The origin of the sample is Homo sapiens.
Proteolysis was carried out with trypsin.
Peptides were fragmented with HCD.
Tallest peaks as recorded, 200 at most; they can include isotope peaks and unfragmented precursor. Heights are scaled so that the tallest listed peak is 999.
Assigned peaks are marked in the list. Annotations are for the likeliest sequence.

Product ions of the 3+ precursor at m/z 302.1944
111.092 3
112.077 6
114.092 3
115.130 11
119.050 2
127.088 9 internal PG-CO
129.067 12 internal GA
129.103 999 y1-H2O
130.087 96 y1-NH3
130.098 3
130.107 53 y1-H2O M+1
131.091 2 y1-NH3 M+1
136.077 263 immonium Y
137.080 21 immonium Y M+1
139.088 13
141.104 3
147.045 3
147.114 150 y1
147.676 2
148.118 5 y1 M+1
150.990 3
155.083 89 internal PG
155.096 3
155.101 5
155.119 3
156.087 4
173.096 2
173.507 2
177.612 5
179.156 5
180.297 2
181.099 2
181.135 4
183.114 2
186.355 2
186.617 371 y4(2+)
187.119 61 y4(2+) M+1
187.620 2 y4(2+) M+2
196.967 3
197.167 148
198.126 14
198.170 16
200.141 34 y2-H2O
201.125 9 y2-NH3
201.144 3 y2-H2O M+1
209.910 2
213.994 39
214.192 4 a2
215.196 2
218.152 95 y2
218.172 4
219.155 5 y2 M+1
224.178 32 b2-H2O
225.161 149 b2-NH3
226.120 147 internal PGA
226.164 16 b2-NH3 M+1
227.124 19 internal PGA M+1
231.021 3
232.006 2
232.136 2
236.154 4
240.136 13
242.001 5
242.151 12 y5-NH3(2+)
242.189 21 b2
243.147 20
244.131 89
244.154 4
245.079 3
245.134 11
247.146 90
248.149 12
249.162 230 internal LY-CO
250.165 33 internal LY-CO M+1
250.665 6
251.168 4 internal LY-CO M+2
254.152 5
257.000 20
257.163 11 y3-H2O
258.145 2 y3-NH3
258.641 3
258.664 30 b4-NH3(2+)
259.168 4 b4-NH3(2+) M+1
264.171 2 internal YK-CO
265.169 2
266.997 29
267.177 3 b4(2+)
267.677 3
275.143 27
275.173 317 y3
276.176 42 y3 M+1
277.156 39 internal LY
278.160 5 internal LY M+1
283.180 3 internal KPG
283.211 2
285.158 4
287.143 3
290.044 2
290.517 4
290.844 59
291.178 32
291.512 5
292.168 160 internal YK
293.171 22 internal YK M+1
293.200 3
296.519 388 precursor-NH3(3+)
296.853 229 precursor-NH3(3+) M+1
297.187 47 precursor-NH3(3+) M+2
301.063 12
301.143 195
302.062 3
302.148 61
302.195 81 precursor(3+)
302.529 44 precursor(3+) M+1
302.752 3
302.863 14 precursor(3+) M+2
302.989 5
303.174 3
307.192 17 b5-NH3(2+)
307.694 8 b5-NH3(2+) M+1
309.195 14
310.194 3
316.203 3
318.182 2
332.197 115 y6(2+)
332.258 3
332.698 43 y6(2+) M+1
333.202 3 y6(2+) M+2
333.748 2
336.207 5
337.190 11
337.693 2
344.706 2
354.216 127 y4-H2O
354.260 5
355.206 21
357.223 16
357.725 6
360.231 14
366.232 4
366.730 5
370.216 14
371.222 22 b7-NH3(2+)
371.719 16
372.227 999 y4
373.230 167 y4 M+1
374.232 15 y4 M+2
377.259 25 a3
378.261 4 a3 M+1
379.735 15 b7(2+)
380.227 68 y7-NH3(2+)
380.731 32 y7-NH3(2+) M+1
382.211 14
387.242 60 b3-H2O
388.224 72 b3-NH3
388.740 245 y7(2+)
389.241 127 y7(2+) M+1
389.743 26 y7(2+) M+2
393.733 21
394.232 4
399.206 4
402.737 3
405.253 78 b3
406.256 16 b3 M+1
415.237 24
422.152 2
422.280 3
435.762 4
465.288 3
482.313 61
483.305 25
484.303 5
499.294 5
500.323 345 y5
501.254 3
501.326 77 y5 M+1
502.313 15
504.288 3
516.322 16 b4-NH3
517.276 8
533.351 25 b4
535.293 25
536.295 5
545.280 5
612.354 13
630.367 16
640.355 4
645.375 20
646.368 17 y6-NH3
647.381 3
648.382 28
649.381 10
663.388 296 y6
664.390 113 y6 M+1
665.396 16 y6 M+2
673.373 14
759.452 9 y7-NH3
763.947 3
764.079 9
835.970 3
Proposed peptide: KLYKPGAK, 0.99
Calculated mass: 903.5542 Da | Cleavages seen: 7 of 7 | From protein: Neuferricin (CYB5D2, Q8WUJ1) | Organism: Homo sapiens